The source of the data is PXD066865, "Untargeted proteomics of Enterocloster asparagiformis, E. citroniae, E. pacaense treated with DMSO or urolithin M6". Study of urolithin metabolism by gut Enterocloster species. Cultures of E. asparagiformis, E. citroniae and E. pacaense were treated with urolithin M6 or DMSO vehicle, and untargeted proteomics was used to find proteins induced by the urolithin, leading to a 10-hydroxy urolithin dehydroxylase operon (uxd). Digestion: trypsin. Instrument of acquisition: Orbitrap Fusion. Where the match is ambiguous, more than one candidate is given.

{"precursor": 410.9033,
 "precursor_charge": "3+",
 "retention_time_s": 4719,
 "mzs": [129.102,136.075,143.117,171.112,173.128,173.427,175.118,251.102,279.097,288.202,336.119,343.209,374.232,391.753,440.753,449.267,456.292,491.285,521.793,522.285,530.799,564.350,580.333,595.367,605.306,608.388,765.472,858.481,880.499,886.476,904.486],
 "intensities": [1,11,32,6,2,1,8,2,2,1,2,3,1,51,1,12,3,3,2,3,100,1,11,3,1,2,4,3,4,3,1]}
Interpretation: AVYDGIRLPAR (very strong)
PTMs: none
Molecular formula: C55H91N17O15
Calculated monoisotopic mass: 1229.6881 Da
Precursor error: +0.0 ppm
Bond coverage: 7 of 10
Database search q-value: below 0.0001
Fragment assignments:
- 136.075: immonium Y
- 143.117: a2
- 171.112: b2
- 175.118: y1
- 251.102: int YD-28
- 279.097: int YD
- 336.119: int YDG
- 343.209: y3
- 391.753: y7^2+
- 440.753: y8-17^2+
- 449.267: y8^2+
- 456.292: y4
- 521.793: y9-18^2+
- 522.285: y9-17^2+
- 530.799: y9^2+
- 580.333: y10^2+
- 595.367: y5-17
- 765.472: y7-17
- 880.499: y8-17